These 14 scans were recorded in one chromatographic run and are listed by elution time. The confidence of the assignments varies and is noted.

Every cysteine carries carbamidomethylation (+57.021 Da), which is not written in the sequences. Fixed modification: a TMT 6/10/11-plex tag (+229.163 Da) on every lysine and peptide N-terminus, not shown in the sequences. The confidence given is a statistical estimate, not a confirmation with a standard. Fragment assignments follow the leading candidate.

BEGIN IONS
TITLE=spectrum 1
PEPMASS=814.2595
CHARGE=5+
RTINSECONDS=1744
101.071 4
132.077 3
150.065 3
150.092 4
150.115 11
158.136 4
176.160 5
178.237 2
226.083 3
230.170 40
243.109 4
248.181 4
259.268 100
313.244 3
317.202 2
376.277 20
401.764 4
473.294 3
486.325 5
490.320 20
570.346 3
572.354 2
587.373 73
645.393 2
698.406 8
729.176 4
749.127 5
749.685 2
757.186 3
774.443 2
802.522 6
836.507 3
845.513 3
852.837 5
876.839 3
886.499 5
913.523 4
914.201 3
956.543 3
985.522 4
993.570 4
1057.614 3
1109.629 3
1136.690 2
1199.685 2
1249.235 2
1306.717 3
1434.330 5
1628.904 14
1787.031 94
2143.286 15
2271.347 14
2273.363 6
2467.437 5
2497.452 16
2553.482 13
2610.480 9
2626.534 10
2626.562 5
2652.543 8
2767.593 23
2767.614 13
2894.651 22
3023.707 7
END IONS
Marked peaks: 376.277 = y1 +K; 490.320 = y2 +N; 587.373 = y3 +P; 886.499 = y6 +GNQ; 317.202 = b1 +S; 802.522 = b3 +QK; 401.764 = b3 2+; 836.507 = b9 2+; 1787.031 = b10 +N(+0.98); 2497.452 = b14; 1249.235 = b14 2+; 2767.593 = b17 +GVN; 3023.707 = b19 +QQ; 473.294 = y2-NH3; 570.346 = y3-NH3; 698.406 = y4-NH3; 243.109 = internal-NQ; 486.325 = internal-QK; 101.071 = immonium Q; 230.170 = whole tag
Best candidate: SQKPAETNKN(+0.98)KQPQGVNQQSAGNQPNK, probability 50% or SQKPAETNKNKQ(+0.98)PQGVNQQSAGNQPNK, probability 15% or SQKPAETNKNKQPQGVN(+0.98)QQSAGNQPNK, probability 10% or SQKPAETNKNKQPQ(+0.98)GVNQQSAGNQPNK, probability 10% or something else, probability 15%
The doubt is over which residue is modified.
From protein: Translation initiation factor IF-2 (infB, P17889)

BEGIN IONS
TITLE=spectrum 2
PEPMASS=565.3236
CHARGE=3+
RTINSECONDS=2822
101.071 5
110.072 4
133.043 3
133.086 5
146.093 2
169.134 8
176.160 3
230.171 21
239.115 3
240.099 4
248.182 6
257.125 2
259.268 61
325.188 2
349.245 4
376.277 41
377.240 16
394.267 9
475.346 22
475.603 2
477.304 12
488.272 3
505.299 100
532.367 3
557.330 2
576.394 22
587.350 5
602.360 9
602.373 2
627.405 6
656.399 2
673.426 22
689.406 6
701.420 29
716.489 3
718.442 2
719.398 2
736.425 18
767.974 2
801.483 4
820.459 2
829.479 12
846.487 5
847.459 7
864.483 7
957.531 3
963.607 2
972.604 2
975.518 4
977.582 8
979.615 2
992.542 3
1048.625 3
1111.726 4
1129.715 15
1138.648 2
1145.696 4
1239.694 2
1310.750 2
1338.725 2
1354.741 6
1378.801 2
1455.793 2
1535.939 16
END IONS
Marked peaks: 376.277 = y1 +K; 475.346 = y2 +V; 576.394 = y3 +T; 736.425 = y4 +C; 864.483 = y5 +Q; 992.542 = y6 +Q; 377.240 = b1 +F; 505.299 = b2 +Q; 701.420 = b4 +PV; 829.479 = b5 +Q; 957.531 = b6 +Q; 719.398 = y4-NH3; 847.459 = y5-NH3; 975.518 = y6-NH3; 488.272 = b2-NH3; 349.245 = a1; 477.304 = a2; 673.426 = a4; 801.483 = a5; 257.125 = internal-QQ; 325.188 = internal-QPV; 101.071 = immonium Q; 133.043 = immonium C(cam); 230.171 = whole tag
Best candidate: FQPVQQCTVK with an M+1 precursor, probability 99%
Mods: only the fixed ones
Share of listed intensity explained: 61%
Cleavages seen: 8 of 9
From protein: Dihydroneopterin aldolase (folB, P28823)

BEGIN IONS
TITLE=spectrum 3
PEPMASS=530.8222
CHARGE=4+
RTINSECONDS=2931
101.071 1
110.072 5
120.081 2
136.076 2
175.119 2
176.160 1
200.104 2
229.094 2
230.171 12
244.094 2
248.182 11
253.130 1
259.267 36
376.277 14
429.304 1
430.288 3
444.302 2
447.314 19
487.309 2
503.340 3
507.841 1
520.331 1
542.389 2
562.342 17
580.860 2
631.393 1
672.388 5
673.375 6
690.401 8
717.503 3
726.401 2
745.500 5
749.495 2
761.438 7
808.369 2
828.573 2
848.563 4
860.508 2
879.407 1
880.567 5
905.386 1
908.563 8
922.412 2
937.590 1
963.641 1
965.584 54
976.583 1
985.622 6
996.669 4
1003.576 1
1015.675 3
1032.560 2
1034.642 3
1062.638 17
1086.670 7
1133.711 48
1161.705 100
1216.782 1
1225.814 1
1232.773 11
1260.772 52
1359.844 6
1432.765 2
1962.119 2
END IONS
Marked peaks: 376.277 = y1 +K; 447.314 = y2 +A; 562.342 = y3 +N(+0.98); 690.401 = y4 +Q; 761.438 = y5 +A; 860.508 = y6 +V; 745.500 = b3 +KSA; 908.563 = b4 +Y; 965.584 = b5 +G; 1062.638 = b6 +P; 1161.705 = b7 +V; 1260.772 = b8 +V; 1359.844 = b9 +V; 429.304 = y2-H2O; 430.288 = y2-NH3; 672.388 = y4-H2O; 673.375 = y4-NH3; 717.503 = a3; 880.567 = a4; 937.590 = a5; 1034.642 = a6; 1133.711 = a7; 1232.773 = a8; 200.104 = internal-AQ; 244.094 = internal-QN(+0.98); 101.071 = immonium Q; 136.076 = immonium Y; 230.171 = whole tag
Best candidate: KSAYGPVVVAQN(+0.98)AK, probability 99%
Mods: deamidation on N12
Share of listed intensity explained: 77%
Cleavages seen: 11 of 13
From protein: Pyruvate kinase (pyk, P80885)

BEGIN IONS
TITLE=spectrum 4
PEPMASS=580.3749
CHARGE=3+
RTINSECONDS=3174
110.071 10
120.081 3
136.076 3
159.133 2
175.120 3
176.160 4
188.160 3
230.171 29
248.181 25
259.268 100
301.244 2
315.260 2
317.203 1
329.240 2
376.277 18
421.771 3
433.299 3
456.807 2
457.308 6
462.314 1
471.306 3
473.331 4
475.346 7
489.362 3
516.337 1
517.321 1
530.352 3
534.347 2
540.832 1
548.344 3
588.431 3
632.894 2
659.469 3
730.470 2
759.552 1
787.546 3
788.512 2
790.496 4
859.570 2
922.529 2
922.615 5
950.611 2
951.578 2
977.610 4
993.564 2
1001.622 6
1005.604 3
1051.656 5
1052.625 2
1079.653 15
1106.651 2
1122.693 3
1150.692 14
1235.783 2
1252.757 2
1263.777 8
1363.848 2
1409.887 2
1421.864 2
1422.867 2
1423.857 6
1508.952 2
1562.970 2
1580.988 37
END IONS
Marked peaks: 376.277 = y1 +K; 475.346 = y2 +V; 588.431 = y3 +I; 659.469 = y4 +A; 788.512 = y5 +E; 951.578 = y6 +Y; 1052.625 = y7 +T; 1409.887 = y8 +K; 329.240 = b1 +V; 787.546 = b3 +KT; 950.611 = b4 +Y; 1079.653 = b5 +E; 1150.692 = b6 +A; 1263.777 = b7 +I; 301.244 = a1; 759.552 = a3; 922.615 = a4; 1051.656 = a5; 1122.693 = a6; 1235.783 = a7; 136.076 = immonium Y; 230.171 = whole tag
Best candidate: VKTYEAIVK with an M+1 precursor, probability 99%
Mods: only the fixed ones
Share of listed intensity explained: 33%
Cleavages seen: 8 of 8
From protein: DNA-directed RNA polymerase subunit beta (rpoB, P37870)

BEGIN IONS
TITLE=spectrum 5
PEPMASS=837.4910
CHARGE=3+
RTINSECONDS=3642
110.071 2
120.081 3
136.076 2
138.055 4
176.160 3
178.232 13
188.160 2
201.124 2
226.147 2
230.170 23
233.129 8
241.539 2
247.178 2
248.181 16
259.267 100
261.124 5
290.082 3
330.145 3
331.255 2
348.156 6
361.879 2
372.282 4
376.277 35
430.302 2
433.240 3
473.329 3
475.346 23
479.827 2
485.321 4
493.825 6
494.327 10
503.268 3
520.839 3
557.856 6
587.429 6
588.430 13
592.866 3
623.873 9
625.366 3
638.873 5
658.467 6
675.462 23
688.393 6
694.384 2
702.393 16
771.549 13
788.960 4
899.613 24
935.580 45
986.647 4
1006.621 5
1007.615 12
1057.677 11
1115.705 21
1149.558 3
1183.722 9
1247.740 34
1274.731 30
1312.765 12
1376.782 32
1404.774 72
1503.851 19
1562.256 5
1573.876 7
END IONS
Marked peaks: 376.277 = y1 +K; 475.346 = y2 +V; 588.430 = y3 +I; 675.462 = y4 +S; 935.580 = y6 +PY; 1006.621 = y7 +A; 587.429 = b1 +K; 658.467 = b2 +A; 771.549 = b3 +I; 899.613 = b4 +Q; 986.647 = b5 +S; 493.825 = b5 2+; 1057.677 = b6 +A; 557.856 = b7 2+ +G; 1274.731 = b8 +C; 702.393 = b9 2+ +E; 1573.876 = b11 +VA; 330.145 = internal-PYS-H2O; 348.156 = internal-PYS; 136.076 = immonium Y; 230.170 = whole tag; 494.327 = b5 2+ M+1
Best candidate: KAIQSAGCEVAPYSIVK with an M+2 precursor, probability 99%
Mods: only the fixed ones
Share of listed intensity explained: 42%
Cleavages seen: 15 of 16
From protein: N5-carboxyaminoimidazole ribonucleotide synthase (purK, P12045)

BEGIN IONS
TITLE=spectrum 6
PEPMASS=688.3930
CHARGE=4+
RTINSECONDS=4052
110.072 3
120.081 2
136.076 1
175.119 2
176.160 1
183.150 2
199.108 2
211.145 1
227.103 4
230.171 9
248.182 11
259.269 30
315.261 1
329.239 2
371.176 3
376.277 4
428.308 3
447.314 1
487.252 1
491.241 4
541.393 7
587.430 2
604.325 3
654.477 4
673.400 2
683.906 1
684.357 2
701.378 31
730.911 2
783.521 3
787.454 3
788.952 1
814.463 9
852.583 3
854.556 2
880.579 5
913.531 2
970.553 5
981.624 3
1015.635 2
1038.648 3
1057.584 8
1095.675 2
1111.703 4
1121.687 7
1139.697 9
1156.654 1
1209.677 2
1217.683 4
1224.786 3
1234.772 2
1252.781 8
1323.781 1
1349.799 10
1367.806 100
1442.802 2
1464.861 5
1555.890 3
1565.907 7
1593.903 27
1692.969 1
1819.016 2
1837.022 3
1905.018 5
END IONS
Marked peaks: 175.119 = y1 +R; 491.241 = y4 +CVG; 604.325 = y5 +I; 701.378 = y6 +P; 814.463 = y7 +L; 913.531 = y8 +V; 970.553 = y9 +G; 1057.584 = y10 +S; 1156.654 = y11 +V; 587.430 = b1 +K; 880.579 = b4 +VGH; 981.624 = b5 +T; 1038.648 = b6 +G; 1139.697 = b7 +T; 1252.781 = b8 +L; 1367.806 = b9 +D; 1464.861 = b10 +P; 1593.903 = b11 +E; 1692.969 = b12 +V; 1837.022 = b14 +SG; 684.357 = y6-NH3; 1121.687 = b7-H2O; 1234.772 = b8-H2O; 1349.799 = b9-H2O; 1819.016 = b14-H2O; 852.583 = a4; 1111.703 = a7; 1224.786 = a8; 1565.907 = a11; 183.150 = internal-LP-CO; 199.108 = internal-PE-CO; 211.145 = internal-LP; 227.103 = internal-PE; 371.176 = internal-PIC; 110.072 = immonium H; 230.171 = whole tag
Best candidate: KVGHTGTLDPEVSGVLPICVGR with an M+1 precursor, probability 99%
Mods: only the fixed ones
Share of listed intensity explained: 74%
Cleavages seen: 17 of 21
From protein: tRNA pseudouridine synthase B (truB, P32732)

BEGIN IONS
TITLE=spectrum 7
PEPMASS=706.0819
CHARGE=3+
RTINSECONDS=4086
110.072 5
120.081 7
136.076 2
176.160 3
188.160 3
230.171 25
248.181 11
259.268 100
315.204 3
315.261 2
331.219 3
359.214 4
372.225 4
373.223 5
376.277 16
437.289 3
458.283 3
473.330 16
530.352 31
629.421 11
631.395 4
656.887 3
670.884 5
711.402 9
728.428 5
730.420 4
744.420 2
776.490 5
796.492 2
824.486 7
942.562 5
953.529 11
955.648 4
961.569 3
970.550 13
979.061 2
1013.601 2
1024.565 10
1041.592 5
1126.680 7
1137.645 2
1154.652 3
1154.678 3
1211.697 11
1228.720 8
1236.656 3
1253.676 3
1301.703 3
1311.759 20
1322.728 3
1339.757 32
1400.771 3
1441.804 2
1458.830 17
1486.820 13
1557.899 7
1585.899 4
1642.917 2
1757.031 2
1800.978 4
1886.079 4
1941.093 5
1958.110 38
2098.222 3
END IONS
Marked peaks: 376.277 = y1 +K; 473.330 = y2 +P; 530.352 = y3 +G; 629.421 = y4 +V; 776.490 = y5 +F; 961.569 = y7 +GQ; 1757.031 = y14; 359.214 = b1 +E; 458.283 = b2 +V; 728.428 = b4 +NR; 970.550 = b6 +IE; 1041.592 = b7 +A; 1154.678 = b8 +L; 1211.697 = b9 +G; 1339.757 = b10 +Q; 1486.820 = b11 +F; 1585.899 = b12 +V; 1642.917 = b13 +G; 711.402 = b4-NH3; 824.486 = b5-NH3; 953.529 = b6-NH3; 1024.565 = b7-NH3; 1137.645 = b8-NH3; 1322.728 = b10-NH3; 331.219 = a1; 942.562 = a6; 1013.601 = a7; 1126.680 = a8; 1311.759 = a10; 1458.830 = a11; 1557.899 = a12; 120.081 = immonium F; 230.171 = whole tag
Best candidate: EVNRIEALGQFVGPK with an M+1 precursor, probability 99%
Mods: only the fixed ones
Share of listed intensity explained: 56%
Cleavages seen: 12 of 14
From protein: Uncharacterized FAD-linked oxidoreductase YgaK (ygaK, Q796Y5)

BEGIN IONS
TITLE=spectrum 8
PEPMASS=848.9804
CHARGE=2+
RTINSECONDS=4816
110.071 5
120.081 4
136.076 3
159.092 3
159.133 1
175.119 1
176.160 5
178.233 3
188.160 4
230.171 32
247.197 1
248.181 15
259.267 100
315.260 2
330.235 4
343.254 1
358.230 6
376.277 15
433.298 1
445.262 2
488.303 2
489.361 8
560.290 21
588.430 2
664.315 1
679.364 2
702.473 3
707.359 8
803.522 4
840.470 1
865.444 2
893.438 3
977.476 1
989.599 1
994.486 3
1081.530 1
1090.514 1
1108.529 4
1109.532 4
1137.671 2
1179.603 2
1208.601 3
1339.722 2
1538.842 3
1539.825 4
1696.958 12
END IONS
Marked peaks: 376.277 = y1 +K; 489.361 = y2 +L; 588.430 = y3 +V; 702.473 = y4 +N; 803.522 = y5 +T; 989.599 = y6 +W; 358.230 = b1 +Q; 445.262 = b2 +S; 560.290 = b3 +D; 707.359 = b4 +F; 893.438 = b5 +W; 994.486 = b6 +T; 1108.529 = b7 +N; 1090.514 = b7-H2O; 330.235 = a1; 679.364 = a4; 865.444 = a5; 120.081 = immonium F; 159.092 = immonium W; 230.171 = whole tag; 1109.532 = b7 M+1
Best candidate: QSDFWTNVLK with an M+1 precursor, probability 99%
Mods: only the fixed ones
Share of listed intensity explained: 43%
Cleavages seen: 9 of 9
From protein: Spore coat protein P (cotP, P96698)

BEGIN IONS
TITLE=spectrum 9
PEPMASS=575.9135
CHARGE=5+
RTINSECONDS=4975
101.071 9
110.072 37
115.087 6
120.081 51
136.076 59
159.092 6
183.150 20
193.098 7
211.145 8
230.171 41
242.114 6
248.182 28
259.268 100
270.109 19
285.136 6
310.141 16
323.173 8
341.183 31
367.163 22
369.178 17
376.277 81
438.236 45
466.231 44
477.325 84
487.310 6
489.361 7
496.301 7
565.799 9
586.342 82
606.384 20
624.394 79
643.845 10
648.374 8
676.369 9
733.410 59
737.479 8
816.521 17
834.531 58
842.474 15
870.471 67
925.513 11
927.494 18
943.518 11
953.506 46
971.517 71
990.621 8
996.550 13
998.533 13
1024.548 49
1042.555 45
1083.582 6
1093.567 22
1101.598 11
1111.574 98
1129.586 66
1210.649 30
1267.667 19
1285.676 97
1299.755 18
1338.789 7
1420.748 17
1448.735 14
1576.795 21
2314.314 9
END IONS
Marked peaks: 376.277 = y1 +K; 477.325 = y2 +T; 624.394 = y3 +F; 737.479 = y4 +I; 834.531 = y5 +P; 990.621 = y7 +GV; 1299.755 = y10 +PPN(+0.98); 586.342 = b4; 733.410 = b5 +F; 870.471 = b6 +H; 971.517 = b7 +T; 1042.555 = b8 +A; 1129.586 = b9 +S; 1285.676 = b11 +VG; 1448.735 = b12 +Y; 1576.795 = b13 +Q; 606.384 = y3-H2O; 816.521 = y5-H2O; 953.506 = b7-H2O; 1024.548 = b8-H2O; 1111.574 = b9-H2O; 1210.649 = b10-H2O; 1267.667 = b11-H2O; 842.474 = a6; 943.518 = a7; 1101.598 = a9; 1420.748 = a12; 183.150 = internal-PI-CO; 211.145 = internal-PI; 270.109 = internal-PN(+0.98)G; 285.136 = internal-FH; 310.141 = internal-PPN(+0.98); 323.173 = internal-QPP; 367.163 = internal-PPN(+0.98)G; 369.178 = internal-PN(+0.98)GV; 466.231 = internal-PPN(+0.98)GV; 101.071 = immonium Q; 110.072 = immonium H; 120.081 = immonium F; 136.076 = immonium Y; 230.171 = whole tag
Best candidate: GLADFHTASVGYQPPN(+0.98)GVPIFTK, probability 90%
Mods: deamidation on N16
Share of listed intensity explained: 80%
Cleavages seen: 15 of 22
From protein: Spore coat protein I (cotI, O34656)

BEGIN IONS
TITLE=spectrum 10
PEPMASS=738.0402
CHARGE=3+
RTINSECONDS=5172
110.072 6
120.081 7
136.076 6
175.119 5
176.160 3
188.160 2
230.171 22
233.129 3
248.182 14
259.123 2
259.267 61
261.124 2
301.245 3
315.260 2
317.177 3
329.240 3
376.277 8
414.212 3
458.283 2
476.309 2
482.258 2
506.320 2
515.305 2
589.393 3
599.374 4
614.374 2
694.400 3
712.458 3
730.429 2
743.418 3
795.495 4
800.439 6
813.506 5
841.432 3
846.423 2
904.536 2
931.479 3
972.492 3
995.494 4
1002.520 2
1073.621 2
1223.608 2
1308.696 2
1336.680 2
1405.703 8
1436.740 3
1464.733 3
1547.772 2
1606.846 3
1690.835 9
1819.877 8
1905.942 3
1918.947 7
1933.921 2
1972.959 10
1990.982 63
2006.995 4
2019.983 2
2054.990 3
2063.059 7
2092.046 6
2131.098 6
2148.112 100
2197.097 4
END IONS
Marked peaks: no ion series assigned
Best candidate: no peptide assigned

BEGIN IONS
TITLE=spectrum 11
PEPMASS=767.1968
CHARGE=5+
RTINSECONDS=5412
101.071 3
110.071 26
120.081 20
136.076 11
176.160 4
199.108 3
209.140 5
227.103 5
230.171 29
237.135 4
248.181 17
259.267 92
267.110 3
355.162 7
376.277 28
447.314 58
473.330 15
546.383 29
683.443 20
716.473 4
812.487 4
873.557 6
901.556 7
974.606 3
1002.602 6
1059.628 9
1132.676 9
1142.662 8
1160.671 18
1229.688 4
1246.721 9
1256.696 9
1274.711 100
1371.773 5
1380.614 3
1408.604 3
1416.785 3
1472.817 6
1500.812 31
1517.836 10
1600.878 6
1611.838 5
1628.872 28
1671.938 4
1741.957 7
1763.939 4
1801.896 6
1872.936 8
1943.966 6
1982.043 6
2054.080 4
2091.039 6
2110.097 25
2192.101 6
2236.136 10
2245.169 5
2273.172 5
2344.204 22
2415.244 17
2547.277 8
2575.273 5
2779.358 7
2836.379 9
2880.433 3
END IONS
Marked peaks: no ion series assigned
Best candidate: no reliable match

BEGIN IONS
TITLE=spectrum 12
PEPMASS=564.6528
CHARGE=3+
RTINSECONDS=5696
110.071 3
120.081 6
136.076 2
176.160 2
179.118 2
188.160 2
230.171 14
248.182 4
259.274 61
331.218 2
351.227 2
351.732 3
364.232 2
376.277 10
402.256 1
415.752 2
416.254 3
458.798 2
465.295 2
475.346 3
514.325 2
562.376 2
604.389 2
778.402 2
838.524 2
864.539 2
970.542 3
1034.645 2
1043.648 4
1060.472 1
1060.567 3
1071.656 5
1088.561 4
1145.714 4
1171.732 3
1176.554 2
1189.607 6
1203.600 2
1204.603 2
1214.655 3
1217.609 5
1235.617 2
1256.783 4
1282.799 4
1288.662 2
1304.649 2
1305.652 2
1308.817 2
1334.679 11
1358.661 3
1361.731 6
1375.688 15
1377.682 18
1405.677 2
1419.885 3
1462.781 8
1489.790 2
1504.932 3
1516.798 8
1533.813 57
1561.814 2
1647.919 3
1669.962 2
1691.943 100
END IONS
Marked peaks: 376.277 = y1 +K; 475.346 = y2 +V; 604.389 = y3 +E; 1214.655 = y8; 1361.731 = y9 +F; 331.218 = b1 +T; 1088.561 = b7; 1217.609 = b8 +E; 1060.567 = a7; 1189.607 = a8; 1691.943 = precursor; 120.081 = immonium F; 230.171 = whole tag
Best candidate: TFAQFLEEVK + a sodium ion in place of a proton (+21.982 Da) (site open), probability 25% or something else, probability 75%

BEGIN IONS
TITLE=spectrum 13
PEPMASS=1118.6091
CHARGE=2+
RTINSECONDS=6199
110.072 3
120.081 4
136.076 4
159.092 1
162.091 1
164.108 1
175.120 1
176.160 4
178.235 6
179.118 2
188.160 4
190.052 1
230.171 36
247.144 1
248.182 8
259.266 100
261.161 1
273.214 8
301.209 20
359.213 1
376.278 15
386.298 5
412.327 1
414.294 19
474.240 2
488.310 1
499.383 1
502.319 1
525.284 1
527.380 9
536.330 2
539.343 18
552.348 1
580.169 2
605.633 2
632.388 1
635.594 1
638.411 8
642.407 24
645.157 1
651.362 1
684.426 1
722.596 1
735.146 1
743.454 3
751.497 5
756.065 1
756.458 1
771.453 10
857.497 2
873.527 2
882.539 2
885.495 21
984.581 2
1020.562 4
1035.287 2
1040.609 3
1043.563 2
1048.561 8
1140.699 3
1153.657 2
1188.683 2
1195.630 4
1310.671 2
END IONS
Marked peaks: 376.278 = y1 +K; 539.343 = y2 +Y; 638.411 = y3 +V; 751.497 = y4 +L; 882.539 = y5 +M; 1040.609 = y7 +GT; 301.209 = b1 +A; 414.294 = b2 +L; 527.380 = b3 +L; 642.407 = b4 +D; 771.453 = b5 +E; 885.495 = b6 +N; 1048.561 = b7 +Y; 1195.630 = b8 +F; 273.214 = a1; 386.298 = a2; 499.383 = a3; 743.454 = a5; 857.497 = a6; 1020.562 = a7; 120.081 = immonium F; 136.076 = immonium Y; 230.171 = whole tag
Best candidate: ALLDENYFGTMLVYK with an M+1 precursor, probability 99%
Mods: only the fixed ones
Share of listed intensity explained: 56%
Cleavages seen: 13 of 14
From protein: Phosphate acetyltransferase (pta, P39646)

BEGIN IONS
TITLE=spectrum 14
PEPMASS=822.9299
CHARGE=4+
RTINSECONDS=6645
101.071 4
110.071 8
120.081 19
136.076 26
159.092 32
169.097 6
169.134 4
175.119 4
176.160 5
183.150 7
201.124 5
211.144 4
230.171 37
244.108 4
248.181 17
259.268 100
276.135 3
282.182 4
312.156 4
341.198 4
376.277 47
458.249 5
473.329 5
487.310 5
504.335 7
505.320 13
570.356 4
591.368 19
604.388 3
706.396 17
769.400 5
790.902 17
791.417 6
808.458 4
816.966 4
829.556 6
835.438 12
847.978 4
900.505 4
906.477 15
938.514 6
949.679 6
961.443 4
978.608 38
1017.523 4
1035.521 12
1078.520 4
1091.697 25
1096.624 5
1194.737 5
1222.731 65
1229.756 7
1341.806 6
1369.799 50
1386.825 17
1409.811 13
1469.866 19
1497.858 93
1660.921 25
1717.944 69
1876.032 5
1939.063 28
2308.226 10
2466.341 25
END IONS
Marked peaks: 376.277 = y1 +K; 504.335 = y2 +Q; 591.368 = y3 +S; 706.396 = y4 +D; 835.438 = y5 +E; 906.477 = y6 +A; 1035.521 = y7 +E; 978.608 = b4; 1091.697 = b5 +L; 1222.731 = b6 +M; 1369.799 = b7 +F; 1497.858 = b8 +Q; 1660.921 = b9 +Y; 1717.944 = b10 +G; 487.310 = y2-NH3; 1194.737 = a6; 1341.806 = a7; 1469.866 = a8; 244.108 = internal-GW; 276.135 = internal-FQ; 101.071 = immonium Q; 120.081 = immonium F; 136.076 = immonium Y; 159.092 = immonium W; 230.171 = whole tag
Best candidate: KLYDLMFQYGWYSVEAEDSQK with an M+1 precursor, probability 99%
Mods: only the fixed ones
Share of listed intensity explained: 63%
Cleavages seen: 14 of 20
From protein: Uncharacterized protein YusN (yusN, O32180)

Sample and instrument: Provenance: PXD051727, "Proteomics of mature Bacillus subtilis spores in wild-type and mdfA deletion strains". The sample analysed here came from Bacillus subtilis PY79. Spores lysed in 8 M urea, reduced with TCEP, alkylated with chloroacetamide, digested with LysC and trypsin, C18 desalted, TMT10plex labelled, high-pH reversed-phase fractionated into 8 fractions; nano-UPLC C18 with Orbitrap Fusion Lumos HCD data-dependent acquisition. Conditions of this sample: strain: PY79; material: mature spores; extract: high pH reversed-phase peptide fraction; fraction: 6. The peptides come from proteins digested with trypsin.